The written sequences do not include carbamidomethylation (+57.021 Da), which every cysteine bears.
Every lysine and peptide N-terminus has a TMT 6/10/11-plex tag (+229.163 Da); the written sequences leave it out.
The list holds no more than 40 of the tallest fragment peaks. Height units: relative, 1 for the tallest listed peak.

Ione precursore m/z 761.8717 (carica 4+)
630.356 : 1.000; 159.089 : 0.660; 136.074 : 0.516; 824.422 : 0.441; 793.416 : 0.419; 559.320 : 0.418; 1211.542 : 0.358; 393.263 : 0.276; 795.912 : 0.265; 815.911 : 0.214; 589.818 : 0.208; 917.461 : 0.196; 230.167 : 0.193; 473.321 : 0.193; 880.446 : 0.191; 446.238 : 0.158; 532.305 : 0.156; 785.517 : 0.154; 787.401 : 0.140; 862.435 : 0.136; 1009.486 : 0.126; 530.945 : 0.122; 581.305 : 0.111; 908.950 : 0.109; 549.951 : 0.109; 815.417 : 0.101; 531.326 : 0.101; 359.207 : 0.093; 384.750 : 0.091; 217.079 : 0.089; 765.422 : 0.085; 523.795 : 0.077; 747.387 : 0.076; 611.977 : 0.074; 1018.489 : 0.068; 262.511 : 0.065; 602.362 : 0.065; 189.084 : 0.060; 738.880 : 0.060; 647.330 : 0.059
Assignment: ESLAYSESDWGPSLDDYDRRPK
Posterior probability: 0.99
Close rivals: none found
Modified residues: only the fixed ones; Molecular formula: C128[13C]8H204N32[15N]2O45; Monoisotopic mass: 3043.4929 Da; Error: -11.5 ppm; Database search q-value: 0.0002; Source protein: Serine/threonine-protein kinase PAK 5 (Pak5, Q8C015); Protein positions: 248-269; Species: Mus musculus; Measured neutral mass: 3043.458 Da
Annotated peaks: 136.074 (immonium Y), 159.089 (immonium W), 189.084 (internal-SE-CO), 217.079 (internal-SE), 230.167 (tag ion), 262.511 (y(4)^3+), 359.207 (b(1)), 384.750 (y(4)-NH3^2+), 393.263 (y(4)^2+), 446.238 (b(2)), 473.321 (y(2)), 523.795 (y(6)-NH3^2+), 530.945 (y(11)^3+), 531.326 (a(3)), 532.305 (y(6)^2+), 549.951 (y(12)^3+), 559.320 (b(3)), 581.305 (y(7)-NH3^2+), 589.818 (y(7)^2+), 602.362 (a(4)), 611.977 (y(13)^3+), 630.356 (b(4)), 647.330 (y(8)^2+), 738.880 (y(10)-NH3^2+), 747.387 (y(10)^2+), 765.422 (a(5)), 785.517 (y(4)), 787.401 (y(11)-NH3^2+), 793.416 (b(5)), 795.912 (y(11)^2+), 815.417 (y(12)-H2O^2+), 815.911 (y(12)-NH3^2+), 824.422 (y(12)^2+), 862.435 (b(6)-H2O), 880.446 (b(6)), 908.950 (y(13)-NH3^2+), 917.461 (y(13)^2+), 1009.486 (b(7)), 1018.489 (y(15)^2+), 1211.542 (b(9))

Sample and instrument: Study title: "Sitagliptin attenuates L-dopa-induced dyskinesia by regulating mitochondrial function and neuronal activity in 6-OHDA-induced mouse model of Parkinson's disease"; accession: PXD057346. The origin of the sample is Mus musculus. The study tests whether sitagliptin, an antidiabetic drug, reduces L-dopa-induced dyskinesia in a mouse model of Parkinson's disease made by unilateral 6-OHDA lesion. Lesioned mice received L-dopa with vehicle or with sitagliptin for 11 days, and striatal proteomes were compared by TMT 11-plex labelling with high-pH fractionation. Digestion was done with trypsin. The instrument was Orbitrap Exploris 240, and the fragmentation method was HCD.